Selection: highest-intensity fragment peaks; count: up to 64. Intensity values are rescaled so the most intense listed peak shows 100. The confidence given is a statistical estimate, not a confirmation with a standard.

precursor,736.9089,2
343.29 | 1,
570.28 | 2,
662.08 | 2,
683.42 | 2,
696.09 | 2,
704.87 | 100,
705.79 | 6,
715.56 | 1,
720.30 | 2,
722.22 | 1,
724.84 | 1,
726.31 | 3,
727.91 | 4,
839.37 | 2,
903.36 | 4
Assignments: 570.28 y5, 726.31 y7 +GV, 903.36 b6, 727.91 prec-H2O²⁺
Candidate sequences:
1. [TMT6plex]-LQM[Oxidation]EGVPLGQR, probability 90%
Modified residues: a TMT 6/10/11-plex tag on the N-terminus and oxidation on M3; Molecular formula: C60[13C]4H110N17[15N]O19S; Monoisotopic mass: 1471.8020 Da; Precursor mass error: +0.9 ppm; Intensity explained: 10%; Bonds covered: 2 of 10; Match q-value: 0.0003; Organism: Mus musculus; Precursor neutral mass: 1471.803 Da; Order not shown by the fragments: L1-E4, G5-V6, P7-R11

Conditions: The sample comes from Mus musculus. Liver proteomes from male and female mice of 58 Collaborative Cross inbred strains were profiled to study genetic and sex regulation of protein abundance and map protein QTLs. Samples were multiplexed in twelve TMT11plex sets with a pooled reference channel, each fractionated before LC-MS/MS. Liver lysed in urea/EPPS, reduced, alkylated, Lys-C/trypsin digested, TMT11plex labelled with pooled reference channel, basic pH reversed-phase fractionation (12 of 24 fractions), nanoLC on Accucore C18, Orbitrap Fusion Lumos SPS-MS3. For digestion, trypsin was used. Peptides were fragmented with CID and the spectra were recorded on Orbitrap Fusion Lumos. Fragments were measured at unit resolution, so match them within 0.5 m/z.